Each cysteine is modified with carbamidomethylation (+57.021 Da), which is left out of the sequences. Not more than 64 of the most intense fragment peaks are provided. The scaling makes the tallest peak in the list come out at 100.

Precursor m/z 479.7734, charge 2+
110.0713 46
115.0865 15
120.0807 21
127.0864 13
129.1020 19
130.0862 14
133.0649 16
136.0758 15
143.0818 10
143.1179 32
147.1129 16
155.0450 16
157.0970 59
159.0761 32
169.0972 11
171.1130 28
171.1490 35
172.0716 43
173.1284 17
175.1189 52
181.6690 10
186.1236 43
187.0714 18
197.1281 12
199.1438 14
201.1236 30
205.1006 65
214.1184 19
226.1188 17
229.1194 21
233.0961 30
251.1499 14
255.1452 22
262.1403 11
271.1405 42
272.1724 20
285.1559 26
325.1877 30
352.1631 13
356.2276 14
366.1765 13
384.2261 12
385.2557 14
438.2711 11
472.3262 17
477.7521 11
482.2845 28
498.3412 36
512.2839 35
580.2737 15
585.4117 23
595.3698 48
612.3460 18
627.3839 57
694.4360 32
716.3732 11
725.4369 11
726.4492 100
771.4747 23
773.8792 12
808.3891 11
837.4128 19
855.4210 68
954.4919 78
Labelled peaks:
y(1) +R 175.1189
y(2) +P 272.1724
y(3) +L 385.2557
y(4) +L 498.3412
y(5) +E 627.3839
y(6) +V 726.4492
b(2) +TM 233.0961
y(2)-17 255.1452
a(2) 205.1006
Top candidate: TMVELLPR (confidence 99%)
Molecular formula: C42H75N11O12S
Mass error: +0.5 ppm
Matched intensity: 24%
Source protein: Carboxylic acid reductase (car, Q50631)
Residues: 75-82
Organism: Mycobacterium tuberculosis
Measured neutral mass: 957.532 Da
Probable co-eluting peptide: LGNVVVEVDHLDK (3+), giving y(1) 147.1129, b(2) 171.1130, y(2) 262.1403, b(3) 285.1559, b(4) 384.2261, y(4) 512.2839, y(7) 855.4210, y(8) 954.4919

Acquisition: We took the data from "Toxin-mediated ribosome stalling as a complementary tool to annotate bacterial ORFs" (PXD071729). The material is from Mycobacterium tuberculosis H37Rv. The enzyme used for digestion was trypsin. Run on Orbitrap Eclipse.